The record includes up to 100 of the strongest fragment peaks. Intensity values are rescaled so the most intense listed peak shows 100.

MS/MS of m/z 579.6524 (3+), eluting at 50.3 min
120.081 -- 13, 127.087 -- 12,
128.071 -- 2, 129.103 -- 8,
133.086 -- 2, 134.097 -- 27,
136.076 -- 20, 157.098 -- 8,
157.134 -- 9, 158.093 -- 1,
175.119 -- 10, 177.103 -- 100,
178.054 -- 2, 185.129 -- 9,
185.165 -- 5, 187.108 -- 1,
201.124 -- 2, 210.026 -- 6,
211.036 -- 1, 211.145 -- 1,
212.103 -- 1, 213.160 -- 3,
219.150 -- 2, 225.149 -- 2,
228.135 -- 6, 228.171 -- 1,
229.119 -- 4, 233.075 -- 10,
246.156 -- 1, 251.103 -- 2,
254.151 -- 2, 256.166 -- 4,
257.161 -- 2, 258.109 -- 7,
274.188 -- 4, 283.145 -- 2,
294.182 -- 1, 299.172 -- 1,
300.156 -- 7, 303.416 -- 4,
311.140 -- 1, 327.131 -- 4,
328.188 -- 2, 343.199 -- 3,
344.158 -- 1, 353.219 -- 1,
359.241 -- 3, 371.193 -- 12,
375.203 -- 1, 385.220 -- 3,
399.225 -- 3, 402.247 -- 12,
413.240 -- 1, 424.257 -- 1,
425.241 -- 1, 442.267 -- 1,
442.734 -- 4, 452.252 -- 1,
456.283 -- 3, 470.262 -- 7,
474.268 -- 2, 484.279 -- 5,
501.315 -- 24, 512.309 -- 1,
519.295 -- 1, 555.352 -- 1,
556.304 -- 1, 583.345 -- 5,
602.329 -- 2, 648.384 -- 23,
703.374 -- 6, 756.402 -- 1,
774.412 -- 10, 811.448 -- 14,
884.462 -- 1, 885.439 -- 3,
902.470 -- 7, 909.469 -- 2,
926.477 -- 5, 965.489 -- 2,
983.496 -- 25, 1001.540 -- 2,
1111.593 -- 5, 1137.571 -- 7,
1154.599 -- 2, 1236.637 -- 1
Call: IAADLVK(carb)GDYFVQVR
Confidence: 0.90
Mods: carbamylation on K7
Theoretical neutral mass: 1735.9257 Da
Protein match: Peptidase domain-containing protein (NITINOP_0230, A0A0S4KS49)
Precursor neutral mass: 1735.935 Da
Ions assigned: immonium F at 120.081 | immonium Y at 136.076 | a2 at 157.134 | y1-NH3 at 158.093 | y1 at 175.119 | b2 at 185.129 | int. LV-CO at 185.165 | int. DL-CO at 201.124 | int. LV at 213.160 | int. VQ at 228.135 | a3 at 228.171 | int. DL at 229.119 | b3 at 256.166 | y2-NH3 at 257.161 | int. AAD at 258.109 | y2 at 274.188 | int. YF-CO at 283.145 | int. ADL at 300.156 | int. YF at 311.140 | int. DLV at 328.188 | a4 at 343.199 | int. K(carb)GD at 344.158 | b4 at 371.193 | int. FVQ at 375.203 | y3-NH3 at 385.220 | int. ADLV at 399.225 | y3 at 402.247 | a5 at 456.283 | b5 at 484.279 | y4 at 501.315 | a6 at 555.352 | b6 at 583.345 | y5 at 648.384 | y6 at 811.448 | b9-NH3 at 909.469 | y8-H2O at 965.489 | y8 at 983.496 | y9-NH3 at 1137.571 | y9 at 1154.599 | b11 at 1236.637

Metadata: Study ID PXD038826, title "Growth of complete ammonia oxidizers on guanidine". Material from Candidatus Nitrospira inopinata was analysed. Enzymatic digestion was performed using trypsin. The peptide ions were fragmented by HCD; the mass spectrometer was Q Exactive HF.